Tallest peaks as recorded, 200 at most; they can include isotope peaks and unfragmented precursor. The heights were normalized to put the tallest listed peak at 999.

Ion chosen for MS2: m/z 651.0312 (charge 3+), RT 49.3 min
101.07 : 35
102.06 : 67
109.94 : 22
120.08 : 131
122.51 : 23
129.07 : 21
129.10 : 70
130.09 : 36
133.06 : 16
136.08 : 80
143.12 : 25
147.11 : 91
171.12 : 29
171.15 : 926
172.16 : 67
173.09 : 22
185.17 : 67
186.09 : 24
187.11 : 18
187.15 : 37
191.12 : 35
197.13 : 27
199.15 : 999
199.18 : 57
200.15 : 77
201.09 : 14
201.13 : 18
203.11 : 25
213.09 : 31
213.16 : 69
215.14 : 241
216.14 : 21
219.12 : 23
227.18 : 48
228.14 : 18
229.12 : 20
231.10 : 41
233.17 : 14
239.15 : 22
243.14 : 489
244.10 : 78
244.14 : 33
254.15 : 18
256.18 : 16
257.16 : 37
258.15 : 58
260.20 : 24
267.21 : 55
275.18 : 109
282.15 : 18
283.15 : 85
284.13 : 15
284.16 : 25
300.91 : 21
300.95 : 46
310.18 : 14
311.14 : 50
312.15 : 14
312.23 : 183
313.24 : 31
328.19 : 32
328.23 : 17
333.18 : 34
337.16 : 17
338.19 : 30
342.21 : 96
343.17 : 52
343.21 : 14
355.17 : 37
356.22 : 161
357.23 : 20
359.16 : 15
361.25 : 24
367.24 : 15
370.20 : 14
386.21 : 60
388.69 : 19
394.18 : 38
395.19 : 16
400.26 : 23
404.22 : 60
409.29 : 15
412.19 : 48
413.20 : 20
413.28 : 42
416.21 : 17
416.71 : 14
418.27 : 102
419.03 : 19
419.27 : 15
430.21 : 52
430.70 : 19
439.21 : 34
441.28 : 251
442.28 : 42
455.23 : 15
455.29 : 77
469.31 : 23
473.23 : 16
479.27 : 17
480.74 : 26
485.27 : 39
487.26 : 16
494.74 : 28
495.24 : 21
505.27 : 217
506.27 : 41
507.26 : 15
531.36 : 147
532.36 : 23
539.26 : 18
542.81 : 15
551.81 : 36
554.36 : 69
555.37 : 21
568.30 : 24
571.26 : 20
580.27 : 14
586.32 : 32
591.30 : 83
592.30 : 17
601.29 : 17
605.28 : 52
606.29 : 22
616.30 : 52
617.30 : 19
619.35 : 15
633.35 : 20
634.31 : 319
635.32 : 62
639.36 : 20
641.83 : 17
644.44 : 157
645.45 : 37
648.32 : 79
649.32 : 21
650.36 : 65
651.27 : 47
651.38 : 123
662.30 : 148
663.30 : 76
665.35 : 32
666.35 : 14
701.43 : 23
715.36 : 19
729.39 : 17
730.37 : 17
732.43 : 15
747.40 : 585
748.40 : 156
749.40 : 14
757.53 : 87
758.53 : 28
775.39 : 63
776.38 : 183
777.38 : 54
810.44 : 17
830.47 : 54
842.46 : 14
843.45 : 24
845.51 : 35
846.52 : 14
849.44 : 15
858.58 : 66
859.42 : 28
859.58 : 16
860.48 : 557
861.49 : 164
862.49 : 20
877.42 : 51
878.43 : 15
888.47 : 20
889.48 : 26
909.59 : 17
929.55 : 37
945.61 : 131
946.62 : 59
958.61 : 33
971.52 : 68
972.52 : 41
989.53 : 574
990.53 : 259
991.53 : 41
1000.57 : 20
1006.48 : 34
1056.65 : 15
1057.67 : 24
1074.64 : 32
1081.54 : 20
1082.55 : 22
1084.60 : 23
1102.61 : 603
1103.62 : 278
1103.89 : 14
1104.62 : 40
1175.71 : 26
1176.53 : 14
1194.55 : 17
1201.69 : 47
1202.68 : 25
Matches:
1. VRDGYGQTESTLIIGTLK [0.90]
Mods: none
Elemental formula: C85H143N23O29
Calculated mass: 1950.0422 Da
Precursor mass error: +15.1 ppm
Matched intensity: 16%
Annotated peaks: 147.11 y1, 260.20 y2, 361.25 y3, 418.27 y4, 531.36 y5, 644.44 y6, 757.53 y7, 858.58 y8, 945.61 y9, 1175.71 y11, 256.18 b2, 591.30 b5, 648.32 b6, 776.38 b7, 388.69 b7(2+), 877.42 b8, 439.21 b8(2+), 1006.48 b9, 1194.55 b11, 129.10 y1-H2O, 130.09 y1-NH3, 400.26 y4-H2O, 201.13 y4-NH3(2+), 1056.65 y10-H2O, 239.15 b2-NH3, 120.08 b2-NH3(2+), 859.42 b8-H2O, 430.21 b8-H2O(2+), 430.70 b8-NH3(2+), 494.74 b9-H2O(2+), 101.07 Q immonium, 102.06 E immonium, 136.08 Y immonium, 419.27 y4 iso1, 495.24 b9-H2O(2+) iso1, 532.36 y5 iso1, 592.30 b5 iso1, 649.32 b6 iso1, 758.53 y7 iso1, 777.38 b7 iso1, 859.58 y8 iso1, 878.43 b8 iso1, 946.62 y9 iso1
Probable second peptide in the scan: VVIEIIETEQK/2 at m/z 650.88, with 199.15 b2, 275.18 y2, 312.23 b3, 404.22 y3, 441.28 b4, 505.27 y4, 554.36 b5, 634.31 y5, 747.40 y6, 860.48 y7, 989.53 y8, 1102.61 y9, 1201.69 y10

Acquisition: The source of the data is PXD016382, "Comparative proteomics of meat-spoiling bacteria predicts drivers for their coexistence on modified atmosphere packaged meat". Recorded for this sample: material: bacterial cells; medium: meat simulation medium; time: exponential growth phase. The digest was prepared with trypsin. Measured on Q Exactive HF-X (HCD).